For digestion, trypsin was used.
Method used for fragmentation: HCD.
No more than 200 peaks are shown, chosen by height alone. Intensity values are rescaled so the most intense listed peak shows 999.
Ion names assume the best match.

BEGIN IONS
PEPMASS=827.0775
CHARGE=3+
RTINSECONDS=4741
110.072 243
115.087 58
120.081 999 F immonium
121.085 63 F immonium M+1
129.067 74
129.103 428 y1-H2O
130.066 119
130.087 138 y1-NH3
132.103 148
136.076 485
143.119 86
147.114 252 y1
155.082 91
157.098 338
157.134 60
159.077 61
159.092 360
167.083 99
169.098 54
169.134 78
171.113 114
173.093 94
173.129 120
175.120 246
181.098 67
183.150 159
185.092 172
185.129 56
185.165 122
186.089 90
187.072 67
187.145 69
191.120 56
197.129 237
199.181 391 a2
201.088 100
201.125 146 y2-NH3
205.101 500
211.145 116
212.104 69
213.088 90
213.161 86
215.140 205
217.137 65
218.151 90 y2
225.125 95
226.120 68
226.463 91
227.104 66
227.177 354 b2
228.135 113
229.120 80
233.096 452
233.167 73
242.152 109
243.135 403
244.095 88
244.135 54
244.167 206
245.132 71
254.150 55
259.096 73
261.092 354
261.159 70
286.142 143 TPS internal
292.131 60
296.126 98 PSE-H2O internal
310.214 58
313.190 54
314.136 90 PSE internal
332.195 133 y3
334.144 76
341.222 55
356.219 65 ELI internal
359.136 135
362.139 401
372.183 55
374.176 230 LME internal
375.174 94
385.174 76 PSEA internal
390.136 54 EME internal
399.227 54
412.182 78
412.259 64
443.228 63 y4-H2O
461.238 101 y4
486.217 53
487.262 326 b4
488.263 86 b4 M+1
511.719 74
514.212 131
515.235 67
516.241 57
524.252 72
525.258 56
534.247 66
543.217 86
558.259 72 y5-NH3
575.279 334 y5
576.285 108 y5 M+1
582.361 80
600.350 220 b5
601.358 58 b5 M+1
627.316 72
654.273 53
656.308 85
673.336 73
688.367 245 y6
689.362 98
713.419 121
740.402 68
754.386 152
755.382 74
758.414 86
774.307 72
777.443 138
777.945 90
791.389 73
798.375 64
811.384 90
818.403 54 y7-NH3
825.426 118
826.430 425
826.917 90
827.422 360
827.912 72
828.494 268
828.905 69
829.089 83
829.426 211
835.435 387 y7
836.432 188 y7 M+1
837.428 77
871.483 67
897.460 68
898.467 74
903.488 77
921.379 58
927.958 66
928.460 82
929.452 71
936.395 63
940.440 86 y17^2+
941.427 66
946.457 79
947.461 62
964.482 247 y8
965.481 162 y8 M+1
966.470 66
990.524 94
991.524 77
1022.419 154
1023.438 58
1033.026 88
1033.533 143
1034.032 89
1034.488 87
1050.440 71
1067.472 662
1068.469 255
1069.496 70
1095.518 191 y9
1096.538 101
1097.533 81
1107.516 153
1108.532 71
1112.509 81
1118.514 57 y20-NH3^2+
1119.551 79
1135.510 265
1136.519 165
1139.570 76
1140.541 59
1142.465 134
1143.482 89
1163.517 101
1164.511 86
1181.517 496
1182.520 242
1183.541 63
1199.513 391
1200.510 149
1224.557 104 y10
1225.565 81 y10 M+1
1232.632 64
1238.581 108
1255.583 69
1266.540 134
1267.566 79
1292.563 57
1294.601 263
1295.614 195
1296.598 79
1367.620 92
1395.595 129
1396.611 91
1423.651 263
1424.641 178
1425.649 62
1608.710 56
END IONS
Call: LLMELIGTPSEAEMEFLNENAK
P(correct): 50%
Could also be: LIMELIGTPSEAEMEFLNENAK 50%
Measured neutral mass: 2478.211 Da